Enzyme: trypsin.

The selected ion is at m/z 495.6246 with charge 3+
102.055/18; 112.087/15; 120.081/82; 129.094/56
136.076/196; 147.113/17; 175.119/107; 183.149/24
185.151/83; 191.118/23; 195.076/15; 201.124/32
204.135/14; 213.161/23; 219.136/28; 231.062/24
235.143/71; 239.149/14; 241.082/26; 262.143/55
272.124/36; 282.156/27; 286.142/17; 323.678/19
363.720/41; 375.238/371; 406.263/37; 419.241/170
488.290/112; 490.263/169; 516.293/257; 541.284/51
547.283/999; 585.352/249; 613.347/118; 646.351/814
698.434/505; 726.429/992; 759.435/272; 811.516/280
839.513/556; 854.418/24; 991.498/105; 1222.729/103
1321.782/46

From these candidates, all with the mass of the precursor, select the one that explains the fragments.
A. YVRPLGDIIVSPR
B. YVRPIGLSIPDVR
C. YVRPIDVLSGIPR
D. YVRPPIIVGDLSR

The answer is D. Counting the matched b and y ions gives 5 for A, 5 for B, 5 for C and 15 for D.

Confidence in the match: high
Peak annotations: {"immonium R-NH3": 112.087, "immonium Y": 136.076, "y1": 175.119, "int LS": 201.124, "int IV": 213.161, "a2": 235.143, "int VGD": 272.124, "int GDL": 286.142, "y6++": 323.678, "b6++": 363.720, "y3": 375.238, "b3": 419.241, "y4": 490.263, "b4": 516.293, "y5": 547.283, "a5": 585.352, "b5": 613.347, "y6": 646.351, "a6": 698.434, "b6": 726.429, "y7": 759.435, "a7": 811.516, "b7": 839.513, "y11": 1222.729, "y12": 1321.782}